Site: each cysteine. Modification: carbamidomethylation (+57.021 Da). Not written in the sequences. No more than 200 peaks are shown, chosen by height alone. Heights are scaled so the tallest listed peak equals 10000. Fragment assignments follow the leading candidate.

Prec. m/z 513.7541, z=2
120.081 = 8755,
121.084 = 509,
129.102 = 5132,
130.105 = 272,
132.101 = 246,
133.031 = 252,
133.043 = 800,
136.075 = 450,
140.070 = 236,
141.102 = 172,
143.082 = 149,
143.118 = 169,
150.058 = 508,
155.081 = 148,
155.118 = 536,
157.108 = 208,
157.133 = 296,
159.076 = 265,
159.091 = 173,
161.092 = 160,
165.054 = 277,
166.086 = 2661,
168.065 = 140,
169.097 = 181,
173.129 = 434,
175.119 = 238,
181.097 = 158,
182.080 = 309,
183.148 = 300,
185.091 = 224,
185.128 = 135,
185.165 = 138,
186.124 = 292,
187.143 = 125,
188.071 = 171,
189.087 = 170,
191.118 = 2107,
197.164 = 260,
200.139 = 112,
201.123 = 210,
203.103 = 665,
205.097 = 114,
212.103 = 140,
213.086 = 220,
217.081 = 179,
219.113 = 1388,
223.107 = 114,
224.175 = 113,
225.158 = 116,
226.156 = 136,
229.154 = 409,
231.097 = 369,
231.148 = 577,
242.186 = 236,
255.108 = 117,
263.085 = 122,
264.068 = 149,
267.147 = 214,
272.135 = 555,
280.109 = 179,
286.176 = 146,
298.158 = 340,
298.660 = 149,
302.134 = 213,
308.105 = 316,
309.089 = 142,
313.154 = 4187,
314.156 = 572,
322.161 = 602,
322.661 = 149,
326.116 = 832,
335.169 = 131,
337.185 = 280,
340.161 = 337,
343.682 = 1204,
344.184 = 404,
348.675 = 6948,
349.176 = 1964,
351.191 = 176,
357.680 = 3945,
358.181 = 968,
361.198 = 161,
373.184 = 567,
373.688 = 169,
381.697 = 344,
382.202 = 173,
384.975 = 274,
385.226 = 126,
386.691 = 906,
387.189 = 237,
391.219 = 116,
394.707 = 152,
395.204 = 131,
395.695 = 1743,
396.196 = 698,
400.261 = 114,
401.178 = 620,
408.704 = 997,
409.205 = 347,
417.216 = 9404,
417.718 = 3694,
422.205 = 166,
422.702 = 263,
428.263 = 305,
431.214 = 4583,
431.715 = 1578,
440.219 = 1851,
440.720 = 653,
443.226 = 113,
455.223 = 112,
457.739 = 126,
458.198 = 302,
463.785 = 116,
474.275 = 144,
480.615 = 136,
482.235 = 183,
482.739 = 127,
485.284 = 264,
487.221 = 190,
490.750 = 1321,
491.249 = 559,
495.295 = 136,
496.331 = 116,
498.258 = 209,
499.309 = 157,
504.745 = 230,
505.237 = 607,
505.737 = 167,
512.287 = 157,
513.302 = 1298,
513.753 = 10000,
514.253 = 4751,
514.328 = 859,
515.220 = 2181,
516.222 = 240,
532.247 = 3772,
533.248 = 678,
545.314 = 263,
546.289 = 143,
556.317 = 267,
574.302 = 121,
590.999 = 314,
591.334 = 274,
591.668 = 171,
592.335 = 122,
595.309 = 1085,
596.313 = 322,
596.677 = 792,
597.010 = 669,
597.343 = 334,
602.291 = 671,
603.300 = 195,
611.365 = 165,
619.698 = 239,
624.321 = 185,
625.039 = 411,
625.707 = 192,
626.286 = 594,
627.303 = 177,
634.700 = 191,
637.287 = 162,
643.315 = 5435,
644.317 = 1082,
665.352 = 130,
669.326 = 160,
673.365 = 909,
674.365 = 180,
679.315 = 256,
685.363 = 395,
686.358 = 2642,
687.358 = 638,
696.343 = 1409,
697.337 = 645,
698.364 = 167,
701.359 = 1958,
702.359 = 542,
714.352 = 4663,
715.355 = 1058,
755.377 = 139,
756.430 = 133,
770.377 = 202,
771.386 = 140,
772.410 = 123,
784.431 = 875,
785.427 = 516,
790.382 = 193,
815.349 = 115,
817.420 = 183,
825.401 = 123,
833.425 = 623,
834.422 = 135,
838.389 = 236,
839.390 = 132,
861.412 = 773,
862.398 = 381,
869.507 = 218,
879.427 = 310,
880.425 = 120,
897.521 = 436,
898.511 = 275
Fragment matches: y1 = 166.086; y2 = 313.154; y7 = 755.377; b2 = 272.135; b3 = 401.178; b4 = 458.198; b6 = 643.315; b6^2 = 322.161; b7 = 714.352; b7^2 = 357.680; b8 = 861.412; b8^2 = 431.214; b2-NH3 = 255.108; b6-NH3 = 626.286; b7-H2O = 696.343; b7-H2O^2 = 348.675; b8-H2O^2 = 422.205; b8-NH3^2 = 422.702; a3 = 373.184; a7 = 686.358; a8 = 833.425; precursor-H2O^2 = 504.745; precursor-NH3^2 = 505.237; precursor^2 = 513.753; int GK = 186.124; int AF-CO = 191.118; int KA = 200.139; int AF = 219.113; F immonium = 120.081; F immonium M+1 = 121.084; y2 M+1 = 314.156; b6^2 M+1 = 322.661; b7-H2O^2 M+1 = 349.176; b7^2 M+1 = 358.181; b8^2 M+1 = 431.715; precursor-NH3^2 M+1 = 505.737; precursor^2 M+1 = 514.253; b6 M+1 = 644.317; a7 M+1 = 687.358; b7 M+1 = 715.355; a8 M+1 = 834.422
Candidates: {"RDEGGKAFF": 0.99}
Mods: none
Chemical formula: C46H67N13O14
Monoisotopic mass: 1025.4930 Da
Matched intensity: 51%

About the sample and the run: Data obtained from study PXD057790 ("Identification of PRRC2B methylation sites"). The sample under study is from Homo sapiens. Experimental condition: strain: HEK 293T; extract: chymotrypsin digest. Enzymatic digestion was performed using chymotrypsin. Setup: Q Exactive, HCD.